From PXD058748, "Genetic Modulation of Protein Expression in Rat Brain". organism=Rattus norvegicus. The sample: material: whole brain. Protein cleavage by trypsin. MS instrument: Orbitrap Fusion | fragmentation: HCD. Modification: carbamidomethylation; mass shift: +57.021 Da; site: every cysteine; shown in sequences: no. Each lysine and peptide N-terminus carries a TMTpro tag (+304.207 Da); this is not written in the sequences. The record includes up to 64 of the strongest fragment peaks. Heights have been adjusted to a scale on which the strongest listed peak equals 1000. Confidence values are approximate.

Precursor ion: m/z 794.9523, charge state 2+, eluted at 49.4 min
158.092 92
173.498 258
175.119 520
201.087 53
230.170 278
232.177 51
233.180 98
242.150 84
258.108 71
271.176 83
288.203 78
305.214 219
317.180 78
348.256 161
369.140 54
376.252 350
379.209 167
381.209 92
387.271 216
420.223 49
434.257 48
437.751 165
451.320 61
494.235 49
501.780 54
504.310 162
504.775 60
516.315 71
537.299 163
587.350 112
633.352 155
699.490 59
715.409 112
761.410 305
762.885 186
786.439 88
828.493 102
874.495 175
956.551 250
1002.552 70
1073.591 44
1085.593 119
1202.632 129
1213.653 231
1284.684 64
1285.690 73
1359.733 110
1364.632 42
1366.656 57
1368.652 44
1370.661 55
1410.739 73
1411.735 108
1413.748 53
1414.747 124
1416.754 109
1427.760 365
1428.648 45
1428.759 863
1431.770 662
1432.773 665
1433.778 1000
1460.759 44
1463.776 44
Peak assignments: 175.119 y(1), 376.252 b(1), 761.410 b(4), 956.551 y(8), 1213.653 y(10), 305.214 cleaved tag, 387.271 y(3), 874.495 b(5), 504.310 b(2), 348.256 a(1), 633.352 b(3), 1202.632 b(8), 1085.593 y(9), 715.409 y(6), 587.350 y(5), 828.493 y(7), 158.092 y(1)-NH3, 786.439 parent-NH3 2+, 271.176 y(2)-NH3, 288.203 y(2), 1285.690 b(9)-NH3 iso1, 516.315 y(4), 1002.552 b(6), 1284.684 b(9)-NH3, 1073.591 b(7)
Candidate: AQEQLQAEVLR
Confidence: 99%
Other contenders: none
Calculated monoisotopic mass: 1587.8905 Da
Precursor mass error: -0.3 ppm
Share of listed intensity explained: 37%
Bond coverage: 10 of 10
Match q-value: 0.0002
Source protein: Janus kinase and microtubule interacting protein 2 (Jakmip2, A0A0G2JT21)
Location: 511-521
Species: Rattus norvegicus
Precursor neutral mass: 1587.890 Da
Stretches of unproven order: none